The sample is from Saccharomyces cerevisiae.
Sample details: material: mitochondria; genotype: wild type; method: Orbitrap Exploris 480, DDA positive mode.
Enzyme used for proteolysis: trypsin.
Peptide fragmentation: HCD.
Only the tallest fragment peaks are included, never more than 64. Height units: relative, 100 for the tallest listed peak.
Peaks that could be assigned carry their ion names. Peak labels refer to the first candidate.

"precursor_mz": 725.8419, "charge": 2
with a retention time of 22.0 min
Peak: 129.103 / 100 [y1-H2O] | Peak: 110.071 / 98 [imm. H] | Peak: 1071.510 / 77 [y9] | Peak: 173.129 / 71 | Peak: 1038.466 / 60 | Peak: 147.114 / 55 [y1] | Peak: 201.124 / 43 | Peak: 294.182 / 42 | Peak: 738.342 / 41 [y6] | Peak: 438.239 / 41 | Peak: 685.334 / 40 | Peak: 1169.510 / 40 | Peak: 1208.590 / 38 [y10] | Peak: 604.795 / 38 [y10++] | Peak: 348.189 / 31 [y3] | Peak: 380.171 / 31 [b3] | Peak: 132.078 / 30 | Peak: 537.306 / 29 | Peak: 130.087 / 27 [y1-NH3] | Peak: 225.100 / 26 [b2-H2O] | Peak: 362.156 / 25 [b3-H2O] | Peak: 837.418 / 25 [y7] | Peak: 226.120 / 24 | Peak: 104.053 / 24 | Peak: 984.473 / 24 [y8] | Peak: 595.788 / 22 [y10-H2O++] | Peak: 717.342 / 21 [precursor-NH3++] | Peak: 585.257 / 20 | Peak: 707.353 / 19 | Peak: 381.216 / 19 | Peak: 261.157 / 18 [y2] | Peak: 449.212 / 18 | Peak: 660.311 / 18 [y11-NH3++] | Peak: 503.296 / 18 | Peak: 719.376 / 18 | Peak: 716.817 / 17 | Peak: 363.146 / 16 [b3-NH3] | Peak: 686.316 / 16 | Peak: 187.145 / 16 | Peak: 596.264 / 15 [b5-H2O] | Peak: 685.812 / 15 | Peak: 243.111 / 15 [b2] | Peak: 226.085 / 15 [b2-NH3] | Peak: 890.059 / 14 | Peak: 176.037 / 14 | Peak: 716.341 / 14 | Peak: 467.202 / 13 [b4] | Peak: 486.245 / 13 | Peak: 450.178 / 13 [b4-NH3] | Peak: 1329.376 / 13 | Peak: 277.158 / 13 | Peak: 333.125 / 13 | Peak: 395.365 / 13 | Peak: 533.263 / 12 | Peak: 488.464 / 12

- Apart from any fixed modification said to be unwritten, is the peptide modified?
  Modifications to report: none.

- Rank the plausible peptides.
  * NQHSFVFNESNK: 99%

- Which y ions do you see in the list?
  y1, y2, y3, y6, y7, y8, y9 and y10.